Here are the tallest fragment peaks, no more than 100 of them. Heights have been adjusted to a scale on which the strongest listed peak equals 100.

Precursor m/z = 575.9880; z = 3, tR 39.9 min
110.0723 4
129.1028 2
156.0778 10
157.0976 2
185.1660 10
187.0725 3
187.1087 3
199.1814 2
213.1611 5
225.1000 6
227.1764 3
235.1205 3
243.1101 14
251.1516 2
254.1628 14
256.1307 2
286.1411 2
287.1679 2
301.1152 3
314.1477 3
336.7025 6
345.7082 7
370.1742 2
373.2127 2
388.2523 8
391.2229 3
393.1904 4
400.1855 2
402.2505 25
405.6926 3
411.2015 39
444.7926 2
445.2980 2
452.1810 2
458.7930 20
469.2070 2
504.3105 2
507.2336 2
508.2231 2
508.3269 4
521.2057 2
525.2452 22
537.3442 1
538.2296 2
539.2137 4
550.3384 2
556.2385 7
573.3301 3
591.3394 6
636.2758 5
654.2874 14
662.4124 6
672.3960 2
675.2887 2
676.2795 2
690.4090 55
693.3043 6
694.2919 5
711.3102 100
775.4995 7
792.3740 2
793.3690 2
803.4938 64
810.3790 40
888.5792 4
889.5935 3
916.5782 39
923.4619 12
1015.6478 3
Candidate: RPHLSVILVGENPASH
Certainty: secure
Modified residues: none
Molecular formula: C76H124N24O22
Calculated monoisotopic mass: 1724.9322 Da
Precursor error: +5.8 ppm
Intensity explained: 93%
Bonds covered: 14 of 15
Precursor neutral mass: 1724.942 Da
Residues the ladder does not order: R1-P2
Marked peaks:
711.31 y7
803.49 b7
690.41 b6
810.38 y8
916.58 b8
411.20 y4
402.25 b7++
525.25 y5
458.79 b8++
243.11 y2
254.16 b2
654.29 y6
923.46 y9
156.08 y1
185.17 internal-VI-CO
345.71 b6++
775.50 a7
591.34 b5
662.41 a6
225.10 y2-H2O
336.70 b6-H2O++
693.30 y7-H2O
213.16 internal-VI
636.28 y6-H2O
888.58 a8
393.19 y4-H2O
110.07 immonium H
508.33 b9++
301.12 internal-GEN
235.12 internal-PH
187.11 b3-H2O++
391.22 b3
573.33 b5-H2O
314.15 y3
1015.65 b9
227.18 internal-IL
187.07 internal-GE
405.69 y8++
256.13 internal-PAS
199.18 internal-IL-CO
157.10 internal-VG
507.23 y5-H2O
792.37 y8-H2O
672.40 b6-H2O
251.15 internal-HL
370.17 internal-NPAS
508.22 y5-NH3
400.19 internal-VGEN
504.31 b4
129.10 internal-VG-CO
287.17 b5-H2O++
286.14 internal-VGE
373.21 b3-H2O

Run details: The analysed material came from Homo sapiens. Fragmentation: HCD.